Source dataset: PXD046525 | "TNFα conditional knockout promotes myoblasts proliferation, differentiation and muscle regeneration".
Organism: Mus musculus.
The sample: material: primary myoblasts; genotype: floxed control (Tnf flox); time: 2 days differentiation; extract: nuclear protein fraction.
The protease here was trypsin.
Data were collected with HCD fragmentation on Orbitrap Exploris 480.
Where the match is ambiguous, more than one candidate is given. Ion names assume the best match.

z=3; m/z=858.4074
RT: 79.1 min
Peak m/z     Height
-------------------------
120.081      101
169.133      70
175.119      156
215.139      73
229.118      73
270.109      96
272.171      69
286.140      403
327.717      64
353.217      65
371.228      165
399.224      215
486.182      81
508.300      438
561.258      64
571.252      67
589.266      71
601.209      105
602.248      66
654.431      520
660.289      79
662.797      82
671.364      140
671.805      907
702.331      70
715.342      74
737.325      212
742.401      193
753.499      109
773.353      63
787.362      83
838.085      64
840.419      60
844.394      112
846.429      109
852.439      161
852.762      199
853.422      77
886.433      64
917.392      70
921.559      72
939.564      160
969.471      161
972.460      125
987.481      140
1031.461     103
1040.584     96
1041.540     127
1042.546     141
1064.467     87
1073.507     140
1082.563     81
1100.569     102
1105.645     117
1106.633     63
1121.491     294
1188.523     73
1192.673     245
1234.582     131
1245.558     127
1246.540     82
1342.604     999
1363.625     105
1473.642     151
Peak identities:
y1 175.119
y4 508.300
y5 671.364
y6 742.401
y8 972.460
y9 1073.507
y10 1188.523
y11 1245.558
y12 1342.604
y12++ 671.805
y13 1473.642
y13++ 737.325
y15++ 844.394
y18++ 1031.461
b2 229.118
b3 286.140
b4 399.224
b7 787.362
b8 886.433
b9 987.481
b10 1100.569
y12-H2O++ 662.797
b9-H2O 969.471
b10-H2O 1082.563
a4 371.228
int(TL) 215.139
int(PGD) 270.109
int(PGDTD) 486.182
int(PGDTDD) 601.209
Top hit: LDGLLC[Carbamidomethyl]DVTLMPGDTDDAYPVHR (confidence 0.99)
Calculated mass: 2572.1938 Da
Error: +2.6 ppm
Backbone bonds with an ion: 17 of 22
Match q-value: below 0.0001
Protein: Kelch-like protein 13 (Klhl13, Q80TF4)
Measured neutral mass: 2572.200 Da